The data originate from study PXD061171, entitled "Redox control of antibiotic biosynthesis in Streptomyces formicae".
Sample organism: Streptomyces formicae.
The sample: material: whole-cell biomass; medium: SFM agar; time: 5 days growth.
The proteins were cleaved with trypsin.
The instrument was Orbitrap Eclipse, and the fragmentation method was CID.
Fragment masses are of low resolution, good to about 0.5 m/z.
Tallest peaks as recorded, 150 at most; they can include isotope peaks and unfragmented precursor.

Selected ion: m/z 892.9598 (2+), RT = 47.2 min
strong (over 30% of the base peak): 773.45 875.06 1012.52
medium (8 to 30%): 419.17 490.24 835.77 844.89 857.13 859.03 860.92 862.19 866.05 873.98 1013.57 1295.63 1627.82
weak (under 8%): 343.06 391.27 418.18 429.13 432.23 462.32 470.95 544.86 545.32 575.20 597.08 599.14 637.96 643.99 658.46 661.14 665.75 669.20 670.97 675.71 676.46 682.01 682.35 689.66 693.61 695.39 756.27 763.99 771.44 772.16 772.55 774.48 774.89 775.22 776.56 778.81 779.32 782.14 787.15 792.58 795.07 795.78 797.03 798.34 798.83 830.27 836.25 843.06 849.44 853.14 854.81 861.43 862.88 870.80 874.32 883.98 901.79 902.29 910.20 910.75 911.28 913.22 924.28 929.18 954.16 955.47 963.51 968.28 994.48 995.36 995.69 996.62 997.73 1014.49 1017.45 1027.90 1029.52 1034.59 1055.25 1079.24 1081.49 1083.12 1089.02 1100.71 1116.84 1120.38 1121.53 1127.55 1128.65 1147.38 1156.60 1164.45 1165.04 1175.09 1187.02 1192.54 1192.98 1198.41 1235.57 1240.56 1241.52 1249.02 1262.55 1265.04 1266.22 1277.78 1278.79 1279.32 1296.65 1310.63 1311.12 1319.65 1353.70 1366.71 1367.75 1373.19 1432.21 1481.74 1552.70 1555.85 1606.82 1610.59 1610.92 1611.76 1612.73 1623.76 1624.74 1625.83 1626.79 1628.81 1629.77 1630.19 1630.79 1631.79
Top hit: (+304.21)-NAPADGPSPELQER
Match probability: 99%
Modified residues: a TMTpro tag on the N-terminus | Formula: C69[13C]7H122N20[15N]2O27 | Monoisotopic mass: 1783.9025 Da | Precursor error: +1.4 ppm | Share of listed intensity explained: 42% | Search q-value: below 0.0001
Peak labels:
y4: 545.32
y6: 771.44
y9: 1012.52
y10: 1127.55
y12: 1295.63
y13: 1366.71
b1: 419.17
b2: 490.24
b4: 658.46
b5: 773.45
b6: 830.27
b10: 1240.56
b13: 1610.92
y9-H2O: 994.48
b5-NH3: 756.27
a2: 462.32
parent-H2O++: 883.98
b5 isotope: 774.48
y9-H2O isotope: 995.36
y9 isotope: 1013.57
y10 isotope: 1128.65
b10 isotope: 1241.52
y12 isotope: 1296.65
y13 isotope: 1367.75
b13 isotope: 1611.76